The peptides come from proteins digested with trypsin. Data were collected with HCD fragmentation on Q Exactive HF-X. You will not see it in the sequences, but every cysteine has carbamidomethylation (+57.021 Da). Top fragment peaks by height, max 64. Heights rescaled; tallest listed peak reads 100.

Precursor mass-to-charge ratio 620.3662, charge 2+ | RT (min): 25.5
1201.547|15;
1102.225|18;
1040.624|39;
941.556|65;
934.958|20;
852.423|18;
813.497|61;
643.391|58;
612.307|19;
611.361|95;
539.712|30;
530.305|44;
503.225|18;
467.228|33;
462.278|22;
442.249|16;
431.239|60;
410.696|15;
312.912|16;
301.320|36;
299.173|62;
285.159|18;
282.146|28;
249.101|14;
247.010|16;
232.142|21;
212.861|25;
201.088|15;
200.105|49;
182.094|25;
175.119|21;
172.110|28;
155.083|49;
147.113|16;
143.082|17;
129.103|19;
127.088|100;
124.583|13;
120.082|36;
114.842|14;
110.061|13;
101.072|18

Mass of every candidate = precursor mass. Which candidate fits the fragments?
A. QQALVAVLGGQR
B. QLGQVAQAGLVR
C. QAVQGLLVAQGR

Selected: C, QAVQGLLVAQGR. Per candidate, the matched b and y ions number 3 for A, 5 for B and 10 for C.

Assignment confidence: secure, 99%
Identified fragments: 175.119 y1, 232.142 y2, 431.239 y4, 530.305 y5, 643.391 y6, 813.497 y8, 941.556 y9, 1040.624 y10, 200.105 b2, 299.173 b3, 182.094 b2-18, 282.146 b3-17, 467.228 b5-17, 101.072 a1, 172.110 a2, 611.361 p-18^2, 285.159 int VQG